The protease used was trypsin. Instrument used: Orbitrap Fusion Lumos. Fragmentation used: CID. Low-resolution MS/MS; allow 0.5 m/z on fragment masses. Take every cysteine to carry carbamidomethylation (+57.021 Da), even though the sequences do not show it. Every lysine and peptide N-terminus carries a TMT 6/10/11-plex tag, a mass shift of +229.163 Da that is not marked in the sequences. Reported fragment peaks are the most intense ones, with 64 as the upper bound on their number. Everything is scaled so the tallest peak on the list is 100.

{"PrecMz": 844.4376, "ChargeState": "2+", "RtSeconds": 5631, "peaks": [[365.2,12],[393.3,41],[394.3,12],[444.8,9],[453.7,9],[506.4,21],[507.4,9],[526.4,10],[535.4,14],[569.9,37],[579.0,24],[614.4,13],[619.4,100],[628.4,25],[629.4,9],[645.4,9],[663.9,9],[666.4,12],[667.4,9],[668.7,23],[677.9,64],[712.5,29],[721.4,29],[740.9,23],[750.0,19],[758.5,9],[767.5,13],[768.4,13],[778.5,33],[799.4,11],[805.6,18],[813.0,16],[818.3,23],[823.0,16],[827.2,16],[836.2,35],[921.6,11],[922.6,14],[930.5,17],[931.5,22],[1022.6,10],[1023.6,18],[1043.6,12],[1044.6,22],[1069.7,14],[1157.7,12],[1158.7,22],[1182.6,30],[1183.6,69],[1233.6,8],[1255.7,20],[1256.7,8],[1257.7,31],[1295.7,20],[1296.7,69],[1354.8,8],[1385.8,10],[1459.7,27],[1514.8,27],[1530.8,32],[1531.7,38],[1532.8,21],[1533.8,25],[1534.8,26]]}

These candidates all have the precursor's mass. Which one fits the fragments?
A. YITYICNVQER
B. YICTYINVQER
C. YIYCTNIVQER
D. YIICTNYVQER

(B)
Matched b and y ions by option: 9 for A, 14 for B, 9 for C and 9 for D.

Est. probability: 99%
Peak labels:
y(5) 645.4
y(6) 758.5
y(7) 921.6
y(8) 1022.6
y(9) 1182.6
y(10) 1295.7
b(1) 393.3
b(2) 506.4
b(3) 666.4
b(4) 767.5
b(5) 930.5
b(6) 1043.6
b(7) 1157.7
y(5)-17 628.4
a(1) 365.2
b(1) M+1 394.3
b(2) M+1 507.4
y(5)-17 M+1 629.4